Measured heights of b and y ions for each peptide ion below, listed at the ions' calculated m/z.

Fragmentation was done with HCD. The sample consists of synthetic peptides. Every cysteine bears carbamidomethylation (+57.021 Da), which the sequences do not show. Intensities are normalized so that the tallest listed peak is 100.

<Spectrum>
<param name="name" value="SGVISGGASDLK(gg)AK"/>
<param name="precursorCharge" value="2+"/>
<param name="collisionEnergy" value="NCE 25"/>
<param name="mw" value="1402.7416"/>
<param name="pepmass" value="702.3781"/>
<peak_mz>147.113 218.150 244.129 357.213 444.245 460.288 480.759 501.267 524.275 558.288 573.372 580.817 629.325 630.351 688.399 716.357 775.431 831.384 846.468 903.489 944.468 960.511 1047.543 1160.627 1186.606 1257.643</peak_mz>
<I>3 5 51 16 11 4 3 3 10 2 4 36 6 5 5 2 18 3 8 20 2 55 100 14 4 3</I>
<assignment>"y1" "y2" "b3" "b4" "b5" "y3" "y9(2+)" "b6" "y10(2+)" "b7" "y4" "y11(2+)" "b8" "y12(2+)" "y5" "b9" "y6" "b10" "y7" "y8" "b11" "y9" "y10" "y11" "b12" "b13"</assignment>
</Spectrum>

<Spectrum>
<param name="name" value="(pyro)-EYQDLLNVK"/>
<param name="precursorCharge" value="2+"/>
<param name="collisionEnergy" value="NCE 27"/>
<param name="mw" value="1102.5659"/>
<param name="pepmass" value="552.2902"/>
<peak_mz>147.113 246.181 275.103 360.224 403.161 415.243 473.308 518.188 586.392 631.272 701.419 829.478</peak_mz>
<I>56 18 26 64 69 13 80 100 43 19 96 15</I>
<assignment>"y1" "y2" "b2" "y3" "b3" "y7(2+)" "y4" "b4" "y5" "b5" "y6" "y7"</assignment>
</Spectrum>

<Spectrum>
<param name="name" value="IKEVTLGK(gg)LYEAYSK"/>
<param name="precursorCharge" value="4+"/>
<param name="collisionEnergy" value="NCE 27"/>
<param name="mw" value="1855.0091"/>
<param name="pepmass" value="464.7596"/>
<peak_mz>147.113 199.108 234.145 234.626 242.186 286.176 328.534 342.718 371.229 380.679 397.208 468.245 470.297 492.298 548.840 558.290 571.345 581.649 586.801 597.288 630.372 643.343 684.429 693.867 694.893 741.451 760.351 873.435 983.588 1115.573 1172.595</peak_mz>
<I>16 6 55 6 11 14 1 4 12 6 55 100 13 9 9 29 53 4 69 70 7 32 12 2 5 2 57 56 5 2 2</I>
<assignment>"y1" "y3(2+)" "y2" "y4(2+)" "b2" "b5(2+)" "b8(3+)" "b6(2+)" "b3" "y6(2+)" "y3" "y4" "b4" "b8(2+)" "b9(2+)" "y8(2+)" "b5" "y14(3+)" "y9(2+)" "y5" "b10(2+)" "y10(2+)" "b6" "y11(2+)" "b11(2+)" "b7" "y6" "y7" "b8" "y8" "y9"</assignment>
</Spectrum>

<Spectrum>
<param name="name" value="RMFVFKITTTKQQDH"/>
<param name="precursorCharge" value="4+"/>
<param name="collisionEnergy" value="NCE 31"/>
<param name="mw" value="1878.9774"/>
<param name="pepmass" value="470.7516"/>
<peak_mz>156.077 264.114 271.104 288.149 328.162 378.685 399.162 400.551 405.228 429.209 435.217 449.574 461.770 479.733 494.615 512.294 527.221 534.286 536.275 562.818 575.643 600.323 613.342 655.316 673.857 677.389 681.354 756.363 809.449 857.411 922.533 958.459 1071.543</peak_mz>
<I>93 9 20 14 11 14 11 14 5 20 66 9 25 73 5 7 25 100 68 5 9 32 5 18 14 11 95 18 34 14 5 14 7</I>
<assignment>"y1" "y4(2+)" "y2" "b2" "y5(2+)" "y6(2+)" "y3" "y10(3+)" "b6(2+)" "y7(2+)" "b3" "y11(3+)" "b7(2+)" "y8(2+)" "b12(3+)" "b8(2+)" "y4" "b4" "y9(2+)" "b9(2+)" "b14(3+)" "y10(2+)" "b10(2+)" "y5" "y11(2+)" "b11(2+)" "b5" "y6" "b6" "y7" "b7" "y8" "y9"</assignment>
</Spectrum>

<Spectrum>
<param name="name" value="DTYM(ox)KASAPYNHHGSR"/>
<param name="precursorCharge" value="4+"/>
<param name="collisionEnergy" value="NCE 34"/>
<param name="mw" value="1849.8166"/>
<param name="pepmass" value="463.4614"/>
<peak_mz>175.119 217.082 228.619 262.151 297.149 319.172 323.155 328.141 354.170 363.660 380.145 407.176 435.702 442.222 456.231 484.228 491.233 519.747 527.181 545.588 563.263 579.271 593.290 598.781 662.829 707.333 726.313 795.344 813.345 870.397 967.449</peak_mz>
<I>8 15 15 2 12 23 34 4 11 1 3 1 19 7 29 100 11 11 3 15 14 2 10 14 13 9 1 2 2 4 4</I>
<assignment>"y1" "b2" "y4(2+)" "y2" "y5(2+)" "y3" "y8(3+)" "b5(2+)" "y6(2+)" "b6(2+)" "b3" "b7(2+)" "y7(2+)" "y12(3+)" "y4" "y8(2+)" "y13(3+)" "y9(2+)" "b4" "y14(3+)" "y10(2+)" "y15(3+)" "y5" "y11(2+)" "y12(2+)" "y6" "b6" "b14(2+)" "b7" "y7" "y8"</assignment>
</Spectrum>

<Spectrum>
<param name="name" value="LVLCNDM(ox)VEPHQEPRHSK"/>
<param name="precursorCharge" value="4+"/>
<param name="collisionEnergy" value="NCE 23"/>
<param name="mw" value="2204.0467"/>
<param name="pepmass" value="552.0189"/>
<peak_mz>213.160 312.682 326.244 372.528 558.289 573.934 622.810 627.277 664.972 672.344 697.995 745.862 791.355 803.376 860.397 940.412</peak_mz>
<I>22 5 2 2 12 4 3 25 100 3 6 2 3 3 12 3</I>
<assignment>"b2" "y5(2+)" "b3" "y9(3+)" "y9(2+)" "y14(3+)" "y10(2+)" "y15(3+)" "y16(3+)" "y11(2+)" "y17(3+)" "y12(2+)" "b13(2+)" "y13(2+)" "y14(2+)" "y15(2+)"</assignment>
</Spectrum>